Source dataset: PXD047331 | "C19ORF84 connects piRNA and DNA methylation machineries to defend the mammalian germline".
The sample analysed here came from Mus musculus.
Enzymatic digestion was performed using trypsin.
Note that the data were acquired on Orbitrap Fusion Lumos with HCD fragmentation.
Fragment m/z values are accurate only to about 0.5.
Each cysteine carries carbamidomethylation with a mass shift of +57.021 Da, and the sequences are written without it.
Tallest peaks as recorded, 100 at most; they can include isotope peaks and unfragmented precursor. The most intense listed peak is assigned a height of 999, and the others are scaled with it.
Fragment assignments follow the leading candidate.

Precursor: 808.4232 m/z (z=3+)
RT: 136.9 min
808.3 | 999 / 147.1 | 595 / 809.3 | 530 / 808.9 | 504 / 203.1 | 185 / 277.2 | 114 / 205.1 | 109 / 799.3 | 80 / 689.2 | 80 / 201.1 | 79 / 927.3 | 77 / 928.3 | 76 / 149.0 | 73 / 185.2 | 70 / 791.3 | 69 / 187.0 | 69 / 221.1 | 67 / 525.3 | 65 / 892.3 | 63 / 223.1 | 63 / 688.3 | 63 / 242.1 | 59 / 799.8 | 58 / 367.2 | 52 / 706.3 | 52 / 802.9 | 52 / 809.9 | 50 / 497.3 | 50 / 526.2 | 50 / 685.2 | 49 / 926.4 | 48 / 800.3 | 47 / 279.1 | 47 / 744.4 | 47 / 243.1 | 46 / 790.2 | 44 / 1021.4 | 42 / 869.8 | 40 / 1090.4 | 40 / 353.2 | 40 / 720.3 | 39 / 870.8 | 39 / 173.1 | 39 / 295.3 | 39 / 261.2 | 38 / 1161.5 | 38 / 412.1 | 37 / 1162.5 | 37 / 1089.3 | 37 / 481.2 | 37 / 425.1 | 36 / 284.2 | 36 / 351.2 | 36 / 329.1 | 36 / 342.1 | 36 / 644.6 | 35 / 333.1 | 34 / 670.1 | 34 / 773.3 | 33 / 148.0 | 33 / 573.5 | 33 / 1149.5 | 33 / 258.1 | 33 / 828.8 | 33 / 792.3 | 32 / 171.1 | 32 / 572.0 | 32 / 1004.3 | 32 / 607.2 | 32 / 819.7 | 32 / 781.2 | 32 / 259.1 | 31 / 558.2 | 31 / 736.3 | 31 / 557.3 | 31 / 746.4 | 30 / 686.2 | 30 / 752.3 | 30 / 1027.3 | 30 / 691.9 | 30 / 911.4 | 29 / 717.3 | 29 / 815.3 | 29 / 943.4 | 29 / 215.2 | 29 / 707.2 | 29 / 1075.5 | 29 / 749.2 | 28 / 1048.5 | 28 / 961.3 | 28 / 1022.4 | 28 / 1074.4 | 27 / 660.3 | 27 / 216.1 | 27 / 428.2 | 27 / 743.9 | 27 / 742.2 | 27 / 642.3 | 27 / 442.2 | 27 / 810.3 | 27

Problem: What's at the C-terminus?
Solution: K, lysine.

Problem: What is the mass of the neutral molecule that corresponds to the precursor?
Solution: 2422.248 Da = 3 × (m/z − 1.00728).

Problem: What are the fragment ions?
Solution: {"147.1": "y1", "173.1": "a2", "201.1": "b2", "428.2": "b4", "688.3": "y6-H2O", "689.2": "y6-NH3", "706.3": "y6", "707.2": "y6 isotope", "892.3": "y7", "1021.4": "y8", "1022.4": "y8 isotope", "1090.4": "b10", "1149.5": "y9"}

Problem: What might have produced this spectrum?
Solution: TVQVVPHITDAIQEWVM(ox)NQAK, good

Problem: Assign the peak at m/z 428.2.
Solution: The ion b4 accounts for m/z 428.2: the first 4 residues (TVQV), charge 1+.

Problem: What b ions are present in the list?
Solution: b2, b4 and b10.